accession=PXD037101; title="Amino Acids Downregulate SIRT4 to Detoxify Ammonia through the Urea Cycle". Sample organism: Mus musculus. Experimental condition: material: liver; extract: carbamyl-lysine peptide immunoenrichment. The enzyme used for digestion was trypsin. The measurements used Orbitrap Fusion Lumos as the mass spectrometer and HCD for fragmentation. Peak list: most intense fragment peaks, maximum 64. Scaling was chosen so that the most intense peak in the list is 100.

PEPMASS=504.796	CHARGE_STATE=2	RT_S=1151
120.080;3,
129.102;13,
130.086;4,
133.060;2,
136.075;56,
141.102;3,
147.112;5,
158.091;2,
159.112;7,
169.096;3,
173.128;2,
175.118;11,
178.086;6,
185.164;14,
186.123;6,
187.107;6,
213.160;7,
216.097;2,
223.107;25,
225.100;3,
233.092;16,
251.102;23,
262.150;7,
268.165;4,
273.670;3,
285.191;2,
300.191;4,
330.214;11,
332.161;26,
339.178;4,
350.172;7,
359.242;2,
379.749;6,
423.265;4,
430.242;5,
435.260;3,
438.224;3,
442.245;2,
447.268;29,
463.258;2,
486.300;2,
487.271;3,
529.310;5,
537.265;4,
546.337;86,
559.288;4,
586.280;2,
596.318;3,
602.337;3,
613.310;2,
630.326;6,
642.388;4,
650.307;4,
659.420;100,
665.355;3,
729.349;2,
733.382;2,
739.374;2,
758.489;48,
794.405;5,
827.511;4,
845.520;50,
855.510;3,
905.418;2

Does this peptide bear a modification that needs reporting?
Affirmative: carbamidomethylation on K6.

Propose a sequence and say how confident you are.
YSVIVK(+57.02)SR
Estimated confidence: strong, 90%
Other contenders: nothing close

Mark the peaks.
659.42 y5, 546.34 y4, 136.08 immonium Y, 845.52 y7, 758.49 y6, 447.27 y3, 332.16 b3-H2O, 223.11 a2, 251.10 b2, 233.09 b2-H2O, 185.16 internal VI-CO, 175.12 y1, 330.21 y5++, 262.15 y2, 213.16 internal VI, 159.11 internal SV-CO, 350.17 b3, 379.75 y6++, 187.11 internal SV, 529.31 y4-NH3, 430.24 y3-NH3, 423.27 y7++, 300.19 internal SVI, 642.39 y5-NH3, 827.51 y7-H2O, 273.67 y4++, 169.10 internal SV-H2O, 435.26 a4, 285.19 internal VK(+57.02), 463.26 b4, 158.09 y1-NH3

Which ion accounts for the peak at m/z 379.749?
m/z 379.749 represents y6++, namely the last 6 residues (VIVKSR), charge 2+.